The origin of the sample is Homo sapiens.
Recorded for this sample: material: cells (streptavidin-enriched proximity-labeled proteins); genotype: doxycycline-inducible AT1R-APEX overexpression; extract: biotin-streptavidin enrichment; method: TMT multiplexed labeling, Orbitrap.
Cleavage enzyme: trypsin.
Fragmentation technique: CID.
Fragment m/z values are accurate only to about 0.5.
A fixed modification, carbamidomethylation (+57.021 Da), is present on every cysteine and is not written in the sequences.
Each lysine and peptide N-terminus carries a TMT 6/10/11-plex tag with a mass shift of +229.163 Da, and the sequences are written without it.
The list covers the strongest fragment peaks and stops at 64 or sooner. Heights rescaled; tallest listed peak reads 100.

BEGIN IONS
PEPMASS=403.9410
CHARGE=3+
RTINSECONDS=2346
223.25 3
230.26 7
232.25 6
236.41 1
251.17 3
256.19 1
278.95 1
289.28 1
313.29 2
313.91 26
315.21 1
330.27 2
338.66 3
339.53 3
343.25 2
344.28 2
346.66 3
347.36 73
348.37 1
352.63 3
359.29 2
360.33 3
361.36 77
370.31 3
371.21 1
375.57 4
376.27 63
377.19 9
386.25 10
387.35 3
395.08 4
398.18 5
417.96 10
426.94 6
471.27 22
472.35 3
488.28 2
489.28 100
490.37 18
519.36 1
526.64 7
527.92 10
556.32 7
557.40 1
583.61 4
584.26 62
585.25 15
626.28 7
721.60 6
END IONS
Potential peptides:
1) GALLHLK - 0.99
Calculated mass: 1208.8011 Da; Share of listed intensity explained: 70%; Cleavages seen: 5 of 6; Specificity: one end was not made by the enzyme; Order taken from the database: G1-A2
Interpreted peaks: 376.27 y1, 489.28 y2, 626.28 y3, 313.91 y3^2, 370.31 y4^2, 426.94 y5^2, 471.27 b3, 584.26 b4, 721.60 b5, 361.36 b5^2, 417.96 b6^2, 330.27 a2, 377.19 y1 13C, 490.37 y2 13C, 585.25 b4 13C